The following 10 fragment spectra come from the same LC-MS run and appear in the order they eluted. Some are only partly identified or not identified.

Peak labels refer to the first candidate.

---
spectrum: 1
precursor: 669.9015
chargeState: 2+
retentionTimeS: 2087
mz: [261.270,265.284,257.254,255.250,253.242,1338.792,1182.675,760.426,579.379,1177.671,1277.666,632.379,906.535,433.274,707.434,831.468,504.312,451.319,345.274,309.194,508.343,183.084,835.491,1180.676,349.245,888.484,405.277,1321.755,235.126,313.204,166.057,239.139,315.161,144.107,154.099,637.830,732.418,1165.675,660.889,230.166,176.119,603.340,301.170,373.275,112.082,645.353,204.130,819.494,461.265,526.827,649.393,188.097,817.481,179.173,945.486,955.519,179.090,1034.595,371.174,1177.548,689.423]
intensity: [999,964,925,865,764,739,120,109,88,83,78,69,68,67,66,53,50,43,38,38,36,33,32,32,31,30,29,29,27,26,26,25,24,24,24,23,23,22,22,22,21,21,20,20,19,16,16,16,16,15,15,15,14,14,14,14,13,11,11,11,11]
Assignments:
ion	m/z
parent+	1338.792
b(4)+	760.426
y(3)+	579.379
b(3)+	632.379
y(6)+	906.535
b(1)+	433.274
y(4)+	707.434
b(5)+	831.468
b(2)+	504.312
y(1)+	451.319
y(2)+	508.343
y(5)+	835.491
b(6)+	888.484
a(1)+	405.277
parent-H2O++	660.889
y(4)-H2O+	689.423
Match: (tmtpro)-QAQQAGK(tmtpro) - good
Formula: C45[13C]14H101N13[15N]4O17; Theoretical neutral mass: 1337.7912 Da; Intensity explained: 21%; Stretches of unproven order: none

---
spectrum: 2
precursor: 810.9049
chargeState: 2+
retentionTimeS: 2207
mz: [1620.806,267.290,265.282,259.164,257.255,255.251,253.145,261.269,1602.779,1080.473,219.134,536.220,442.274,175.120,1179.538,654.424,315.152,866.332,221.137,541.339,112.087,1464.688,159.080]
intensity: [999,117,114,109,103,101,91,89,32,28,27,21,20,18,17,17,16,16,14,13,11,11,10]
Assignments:
ion	m/z
parent+	1620.806
y(10)+	1080.473
y(4)+	536.220
b(1)+	442.274
y(1)+	175.120
y(11)+	1179.538
b(3)+	654.424
y(8)+	866.332
b(2)+	541.339
imm(R-NH3)	112.087
Match: (tmtpro)-HVLTGSADNSC(cam)R - good
Formula: C59[13C]7H110N20[15N]2O23S; Theoretical neutral mass: 1619.8010 Da; Intensity explained: 58%; Stretches of unproven order: G5-D8, N9-C11

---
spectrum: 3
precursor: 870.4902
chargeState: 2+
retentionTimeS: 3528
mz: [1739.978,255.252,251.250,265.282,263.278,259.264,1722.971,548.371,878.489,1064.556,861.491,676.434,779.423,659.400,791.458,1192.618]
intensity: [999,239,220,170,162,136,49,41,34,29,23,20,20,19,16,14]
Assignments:
ion	m/z
parent+	1739.978
y(2)+	548.371
b(6)+	878.489
b(8)+	1064.556
parent-H2O++	861.491
y(3)+	676.434
b(5)+	779.423
y(3)-NH3+	659.400
y(4)+	791.458
b(9)+	1192.618
Match: (tmtpro)-NTSTAVADQPK(tmtpro) - good
Formula: C62[13C]14H128N16[15N]4O25; Theoretical neutral mass: 1738.9711 Da; Intensity explained: 55%; Stretches of unproven order: N1-A5, P10-K11

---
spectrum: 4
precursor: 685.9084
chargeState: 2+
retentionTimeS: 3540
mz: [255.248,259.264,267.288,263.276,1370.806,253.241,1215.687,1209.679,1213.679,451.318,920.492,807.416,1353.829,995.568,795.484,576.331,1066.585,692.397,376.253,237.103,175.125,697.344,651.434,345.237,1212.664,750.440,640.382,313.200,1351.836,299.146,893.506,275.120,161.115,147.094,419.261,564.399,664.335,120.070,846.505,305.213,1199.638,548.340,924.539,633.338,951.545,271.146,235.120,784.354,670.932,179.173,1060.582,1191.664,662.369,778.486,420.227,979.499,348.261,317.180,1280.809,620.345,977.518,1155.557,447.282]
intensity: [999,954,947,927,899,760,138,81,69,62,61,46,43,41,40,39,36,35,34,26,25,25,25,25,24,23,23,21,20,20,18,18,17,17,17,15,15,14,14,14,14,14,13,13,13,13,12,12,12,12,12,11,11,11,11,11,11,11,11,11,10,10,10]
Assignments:
ion	m/z
parent+	1370.806
y(1)+	451.318
b(7)+	920.492
b(6)+	807.416
y(7)+	995.568
y(5)+	795.484
b(3)+	576.331
b(1)+	376.253
y(3)+	651.434
y(2)+	564.399
whole tag	305.213
a(3)+	548.340
y(6)+	924.539
a(1)+	348.261
b(2)+	447.282
Match: (tmtpro)-AAEGSSIK(tmtpro) - good
Formula: C47[13C]14H105N11[15N]4O19; Theoretical neutral mass: 1369.8062 Da; Intensity explained: 19%; Stretches of unproven order: G4-S5

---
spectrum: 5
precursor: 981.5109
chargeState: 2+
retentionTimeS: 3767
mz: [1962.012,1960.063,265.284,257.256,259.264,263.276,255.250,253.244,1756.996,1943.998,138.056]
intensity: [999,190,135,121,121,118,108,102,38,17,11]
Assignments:
ion	m/z
parent+	1962.012
Match: (tmtpro)-GTQSSDQTEIC(cam)K(tmtpro) - tentative

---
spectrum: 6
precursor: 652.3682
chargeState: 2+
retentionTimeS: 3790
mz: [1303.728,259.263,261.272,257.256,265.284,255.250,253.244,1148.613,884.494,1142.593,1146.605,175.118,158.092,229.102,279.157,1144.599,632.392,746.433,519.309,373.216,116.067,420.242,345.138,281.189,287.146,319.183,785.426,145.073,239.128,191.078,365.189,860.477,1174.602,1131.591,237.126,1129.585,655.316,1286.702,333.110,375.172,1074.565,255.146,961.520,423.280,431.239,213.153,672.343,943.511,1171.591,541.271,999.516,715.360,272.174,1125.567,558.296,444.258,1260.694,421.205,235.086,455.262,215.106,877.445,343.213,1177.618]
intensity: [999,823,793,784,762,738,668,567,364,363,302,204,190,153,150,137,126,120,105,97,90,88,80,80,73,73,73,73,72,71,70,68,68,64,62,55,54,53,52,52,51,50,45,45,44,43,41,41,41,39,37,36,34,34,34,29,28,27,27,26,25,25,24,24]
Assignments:
ion	m/z
parent+	1303.728
y(8)+	884.494
y(1)+	175.118
y(1)-NH3+	158.092
b(3)+	632.392
b(4)+	746.433
b(2)+	519.309
b(1)+	420.242
y(7)+	785.426
b(5)+	860.477
y(6)-NH3+	655.316
y(2)-NH3+	255.146
b(6)+	961.520
y(6)+	672.343
b(6)-H2O+	943.511
y(5)-NH3+	541.271
y(2)+	272.174
y(5)+	558.296
y(4)+	444.258
y(3)+	343.213
Match: (tmtpro)-DVLNNTAPR - firm
Formula: C49[13C]7H95N15[15N]2O18; Theoretical neutral mass: 1302.7217 Da; Intensity explained: 26%; Stretches of unproven order: none

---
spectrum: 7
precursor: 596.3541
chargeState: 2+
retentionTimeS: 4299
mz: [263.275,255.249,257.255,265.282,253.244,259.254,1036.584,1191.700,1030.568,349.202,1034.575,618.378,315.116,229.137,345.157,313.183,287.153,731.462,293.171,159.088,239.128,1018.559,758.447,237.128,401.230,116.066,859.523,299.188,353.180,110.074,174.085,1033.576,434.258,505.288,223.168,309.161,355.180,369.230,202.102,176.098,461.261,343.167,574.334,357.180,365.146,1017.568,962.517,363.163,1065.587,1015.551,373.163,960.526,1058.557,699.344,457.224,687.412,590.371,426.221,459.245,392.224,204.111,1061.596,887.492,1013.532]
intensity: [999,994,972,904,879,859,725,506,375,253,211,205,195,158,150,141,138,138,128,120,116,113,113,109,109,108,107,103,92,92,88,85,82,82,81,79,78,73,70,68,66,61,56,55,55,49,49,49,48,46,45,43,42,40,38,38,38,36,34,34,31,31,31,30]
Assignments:
ion	m/z
parent+	1191.700
b(3)+	618.378
b(4)+	731.462
y(7)+	758.447
b(5)+	859.523
b(1)+	434.258
b(2)+	505.288
y(5)+	574.334
y(6)+	687.412
Match: (tmtpro)-EALLQASR - good
Formula: C45[13C]7H91N13[15N]2O16; Theoretical neutral mass: 1190.6944 Da; Intensity explained: 11%; Stretches of unproven order: A6-R8

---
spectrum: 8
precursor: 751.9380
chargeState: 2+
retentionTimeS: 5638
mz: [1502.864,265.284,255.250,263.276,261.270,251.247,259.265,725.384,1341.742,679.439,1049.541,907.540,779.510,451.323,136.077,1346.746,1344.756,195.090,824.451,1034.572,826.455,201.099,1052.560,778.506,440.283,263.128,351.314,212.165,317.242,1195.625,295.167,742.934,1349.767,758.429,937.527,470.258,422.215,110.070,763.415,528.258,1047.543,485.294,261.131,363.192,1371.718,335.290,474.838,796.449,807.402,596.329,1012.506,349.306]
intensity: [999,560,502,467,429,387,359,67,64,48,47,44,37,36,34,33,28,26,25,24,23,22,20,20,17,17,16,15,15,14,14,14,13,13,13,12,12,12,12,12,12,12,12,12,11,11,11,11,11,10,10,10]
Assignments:
ion	m/z
b(3)+	725.384
y(3)+	679.439
y(5)+	907.540
y(1)+	451.323
imm(Y)	136.077
b(4)+	824.451
b(6)+	1052.560
y(4)+	778.506
a(1)+	440.283
parent-H2O++	742.934
b(5)+	937.527
b(2)+	596.329
Match: (tmtpro)-YQEVLDK(tmtpro) - good
Formula: C56[13C]14H113N11[15N]4O20; Theoretical neutral mass: 1501.8637 Da; Intensity explained: 7%; Stretches of unproven order: Y1-Q2

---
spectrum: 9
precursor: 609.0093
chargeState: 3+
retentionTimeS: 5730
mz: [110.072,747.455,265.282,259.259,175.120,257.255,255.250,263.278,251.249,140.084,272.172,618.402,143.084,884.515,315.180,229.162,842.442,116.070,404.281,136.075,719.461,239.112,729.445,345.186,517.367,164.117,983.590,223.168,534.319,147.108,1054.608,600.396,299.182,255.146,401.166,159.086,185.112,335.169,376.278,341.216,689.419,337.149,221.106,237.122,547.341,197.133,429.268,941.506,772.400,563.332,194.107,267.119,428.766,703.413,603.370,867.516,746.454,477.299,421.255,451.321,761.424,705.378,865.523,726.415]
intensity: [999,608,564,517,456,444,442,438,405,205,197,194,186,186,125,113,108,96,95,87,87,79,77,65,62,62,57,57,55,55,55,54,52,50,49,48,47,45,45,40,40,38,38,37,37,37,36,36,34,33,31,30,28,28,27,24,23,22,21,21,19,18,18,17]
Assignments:
ion	m/z
imm(H)	110.072
b(4)+	747.455
y(1)+	175.120
y(2)+	272.172
b(5)+	884.515
y(8)+	842.442
b(1)+	404.281
a(4)+	719.461
b(4)-H2O+	729.445
b(2)+	517.367
b(6)+	983.590
b(7)+	1054.608
b(3)-H2O+	600.396
y(2)-NH3+	255.146
y(9)+	941.506
b(8)++	563.332
Match: (tmtpro)-VLTEHVAAAELDPR - firm
Formula: C74[13C]7H134N20[15N]2O25; Theoretical neutral mass: 1824.0066 Da; Intensity explained: 38%; Stretches of unproven order: T3-E4, A9-D12

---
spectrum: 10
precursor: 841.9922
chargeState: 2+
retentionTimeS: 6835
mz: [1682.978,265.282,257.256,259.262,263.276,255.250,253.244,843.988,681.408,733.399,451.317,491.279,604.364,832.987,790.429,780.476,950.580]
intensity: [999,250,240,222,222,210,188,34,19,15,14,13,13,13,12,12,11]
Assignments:
ion	m/z
parent+	1682.978
y(3)+	681.408
b(4)+	733.399
y(1)+	451.317
b(2)+	491.279
b(3)+	604.364
parent-H2O++	832.987
b(5)+	790.429
y(4)+	780.476
y(6)+	950.580
Match: (tmtpro)-ADIEGLVTEK(tmtpro) - good
Formula: C62[13C]14H129N13[15N]4O24; Theoretical neutral mass: 1681.9747 Da; Intensity explained: 45%; Stretches of unproven order: A1-D2, T8-E9

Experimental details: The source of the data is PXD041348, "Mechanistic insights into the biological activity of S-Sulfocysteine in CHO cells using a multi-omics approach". The sample is from Cricetulus griseus. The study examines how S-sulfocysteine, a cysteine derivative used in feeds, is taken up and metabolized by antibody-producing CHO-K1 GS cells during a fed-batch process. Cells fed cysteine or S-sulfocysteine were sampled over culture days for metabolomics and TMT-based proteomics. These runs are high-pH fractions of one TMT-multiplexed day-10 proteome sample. Cleavage enzyme: trypsin. The measurements were made on timsTOF Pro.